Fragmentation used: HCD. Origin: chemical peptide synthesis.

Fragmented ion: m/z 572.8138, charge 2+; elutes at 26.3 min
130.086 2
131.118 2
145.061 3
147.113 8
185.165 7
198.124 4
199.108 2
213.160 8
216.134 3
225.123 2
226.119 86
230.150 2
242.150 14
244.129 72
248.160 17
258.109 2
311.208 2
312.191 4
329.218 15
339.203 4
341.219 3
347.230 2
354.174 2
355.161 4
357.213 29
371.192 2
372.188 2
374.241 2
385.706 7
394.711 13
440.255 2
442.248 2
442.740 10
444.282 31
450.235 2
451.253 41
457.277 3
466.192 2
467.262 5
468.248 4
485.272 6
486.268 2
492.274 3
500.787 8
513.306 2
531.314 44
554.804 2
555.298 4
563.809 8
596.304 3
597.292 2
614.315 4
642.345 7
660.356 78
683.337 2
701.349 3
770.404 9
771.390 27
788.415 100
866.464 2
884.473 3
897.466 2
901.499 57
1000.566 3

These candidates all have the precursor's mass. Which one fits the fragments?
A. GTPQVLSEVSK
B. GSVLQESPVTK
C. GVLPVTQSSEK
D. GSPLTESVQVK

GSVLQESPVTK, listed as B.

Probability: 99%
Peak assignments:
- y(7), 788.415
- b(3)-18, 226.119
- y(6), 660.356
- b(3), 244.129
- y(8), 901.499
- y(5), 531.314
- y(8)^2, 451.253
- y(4), 444.282
- b(4), 357.213
- y(7)-17, 771.390
- y(2), 248.160
- y(3)-18, 329.218
- LQ internal, 242.150
- y(7)^2, 394.711
- y(8)-17^2, 442.740
- y(7)-18, 770.404
- parent-18^2, 563.809
- VL internal, 213.160
- y(9)^2, 500.787
- y(1), 147.113
- VL-28 internal, 185.165
- y(7)-18^2, 385.706
- y(6)-18, 642.345
- b(5), 485.272
- b(5)-18, 467.262
- b(6), 614.315
- b(4)-18, 339.203
- b(5)-17, 468.248
- b(2), 145.061
- y(8)-17, 884.473
- y(9)-17^2, 492.274
- a(3), 216.134
- a(5), 457.277
- VLQ internal, 341.219
- y(9), 1000.566
- b(7), 701.349
- b(6)-18, 596.304
- LQE internal, 371.192
- QE internal, 258.109
- y(5)-18, 513.306
- y(8)-18^2, 442.248
- y(2)-18, 230.150
- b(7)-18, 683.337
- y(1)-17, 130.086
- b(9), 897.466
- y(3), 347.230
- b(6)-17, 597.292